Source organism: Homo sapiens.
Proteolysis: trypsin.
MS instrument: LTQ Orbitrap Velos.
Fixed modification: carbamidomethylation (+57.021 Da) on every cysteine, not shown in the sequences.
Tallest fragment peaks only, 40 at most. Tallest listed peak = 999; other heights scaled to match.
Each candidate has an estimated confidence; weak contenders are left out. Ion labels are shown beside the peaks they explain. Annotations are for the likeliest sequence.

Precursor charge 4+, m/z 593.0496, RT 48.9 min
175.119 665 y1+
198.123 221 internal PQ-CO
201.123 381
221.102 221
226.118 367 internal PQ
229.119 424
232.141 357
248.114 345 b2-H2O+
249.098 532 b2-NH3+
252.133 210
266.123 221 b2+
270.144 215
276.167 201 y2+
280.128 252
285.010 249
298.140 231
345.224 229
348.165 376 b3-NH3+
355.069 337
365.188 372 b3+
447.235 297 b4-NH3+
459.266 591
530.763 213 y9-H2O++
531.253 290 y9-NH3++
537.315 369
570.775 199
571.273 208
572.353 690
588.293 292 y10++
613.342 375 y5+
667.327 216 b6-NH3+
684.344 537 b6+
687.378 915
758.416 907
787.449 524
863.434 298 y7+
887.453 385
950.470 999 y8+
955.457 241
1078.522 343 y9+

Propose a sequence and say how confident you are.
QHVVYGPWNLPQSSYSHLTR [firm, 99%]

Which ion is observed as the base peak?
m/z: 950.470 | Ion: y8+ | Description: the last 8 residues (SSYSHLTR), charge 1+

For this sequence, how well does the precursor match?
The error is -0.8 ppm relative to the theoretical m/z of 593.0501.